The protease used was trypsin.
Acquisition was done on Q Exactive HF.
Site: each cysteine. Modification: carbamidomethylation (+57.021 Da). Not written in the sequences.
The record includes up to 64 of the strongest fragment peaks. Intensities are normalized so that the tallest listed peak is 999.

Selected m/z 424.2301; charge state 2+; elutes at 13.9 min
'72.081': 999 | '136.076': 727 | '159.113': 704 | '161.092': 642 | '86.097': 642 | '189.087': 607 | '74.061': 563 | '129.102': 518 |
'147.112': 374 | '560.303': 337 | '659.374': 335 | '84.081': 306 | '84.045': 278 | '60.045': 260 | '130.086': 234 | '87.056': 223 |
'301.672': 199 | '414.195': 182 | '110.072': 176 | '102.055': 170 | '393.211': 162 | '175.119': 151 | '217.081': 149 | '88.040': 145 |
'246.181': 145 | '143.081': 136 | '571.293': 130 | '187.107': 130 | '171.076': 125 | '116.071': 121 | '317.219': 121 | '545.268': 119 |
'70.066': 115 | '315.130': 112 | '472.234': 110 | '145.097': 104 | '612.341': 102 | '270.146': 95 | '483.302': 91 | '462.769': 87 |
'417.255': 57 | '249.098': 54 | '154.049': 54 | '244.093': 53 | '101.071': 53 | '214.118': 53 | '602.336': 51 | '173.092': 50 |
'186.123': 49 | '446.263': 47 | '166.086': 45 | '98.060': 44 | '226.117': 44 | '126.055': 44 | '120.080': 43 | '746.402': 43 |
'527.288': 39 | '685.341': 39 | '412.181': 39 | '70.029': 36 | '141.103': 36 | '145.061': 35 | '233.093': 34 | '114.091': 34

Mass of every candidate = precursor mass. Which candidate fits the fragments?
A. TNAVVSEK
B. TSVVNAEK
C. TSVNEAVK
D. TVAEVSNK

TSVNEAVK, candidate C. Ion matches (b and y): 2 for A, 5 for B, 8 for C and 2 for D.

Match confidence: firm
Fragment matches: 60.045 immonium S, 72.081 immonium V, 74.061 a1, 84.045 immonium E-H2O, 84.081 immonium K-NH3, 87.056 immonium N, 102.055 immonium E, 129.102 y1-H2O, 130.086 y1-NH3, 147.112 y1, 161.092 a2, 171.076 b2-H2O, 189.087 b2, 246.181 y2, 270.146 b3-H2O, 315.130 int NEA, 317.219 y3, 414.195 int VNEA, 446.263 y4, 560.303 y5, 659.374 y6, 746.402 y7